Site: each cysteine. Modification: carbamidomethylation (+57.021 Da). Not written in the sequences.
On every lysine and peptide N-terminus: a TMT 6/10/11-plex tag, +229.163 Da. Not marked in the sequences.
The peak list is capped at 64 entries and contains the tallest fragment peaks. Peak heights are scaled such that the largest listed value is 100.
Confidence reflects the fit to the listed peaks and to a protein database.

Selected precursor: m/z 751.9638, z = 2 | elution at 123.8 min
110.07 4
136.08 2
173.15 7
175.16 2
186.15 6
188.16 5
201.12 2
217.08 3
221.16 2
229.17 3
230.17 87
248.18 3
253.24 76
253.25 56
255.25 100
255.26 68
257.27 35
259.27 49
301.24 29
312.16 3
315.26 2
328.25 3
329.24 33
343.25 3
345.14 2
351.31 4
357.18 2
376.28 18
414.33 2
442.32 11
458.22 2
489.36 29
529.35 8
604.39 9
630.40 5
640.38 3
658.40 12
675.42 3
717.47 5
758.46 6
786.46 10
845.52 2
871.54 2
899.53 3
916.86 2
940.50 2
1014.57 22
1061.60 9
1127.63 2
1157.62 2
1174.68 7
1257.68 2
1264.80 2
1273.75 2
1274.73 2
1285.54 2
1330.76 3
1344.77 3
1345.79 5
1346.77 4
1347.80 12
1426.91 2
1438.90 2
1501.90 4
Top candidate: VLSEQLDIK - 99%
Formula: C62[13C]8H121N13[15N]2O20; Monoisotopic mass: 1501.9121 Da; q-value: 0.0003; Organism: Mytilus galloprovincialis
Assigned peaks: 230.17 cleaved tag | 301.24 a(1) | 329.24 b(1) | 345.14 internal SEQ | 357.18 internal QLD | 376.28 y(1) | 414.33 a(2) | 442.32 b(2) | 458.22 internal LSEQ | 489.36 y(2) | 529.35 b(3) | 604.39 y(3) | 630.40 a(4) | 640.38 b(4)-H2O | 658.40 b(4) | 717.47 y(4) | 758.46 a(5) | 786.46 b(5) | 899.53 b(6) | 1014.57 b(7) | 1061.60 y(7) | 1174.68 y(8)

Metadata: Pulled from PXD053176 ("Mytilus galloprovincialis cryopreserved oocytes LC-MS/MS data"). Taxonomy: Mytilus galloprovincialis. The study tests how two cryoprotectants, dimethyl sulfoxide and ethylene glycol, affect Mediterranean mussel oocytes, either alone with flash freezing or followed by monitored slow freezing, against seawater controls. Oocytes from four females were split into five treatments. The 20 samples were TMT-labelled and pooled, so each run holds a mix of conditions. Recorded for this sample: material: oocytes; multiplexed conditions: seawater control, DMSO 1.5 M, ethylene glycol 1.5 M, each cryoprotectant with flash freezing or monitored slow freezing; fraction: 4. Digestion of the proteins employed trypsin. MS instrument: LTQ Orbitrap Elite.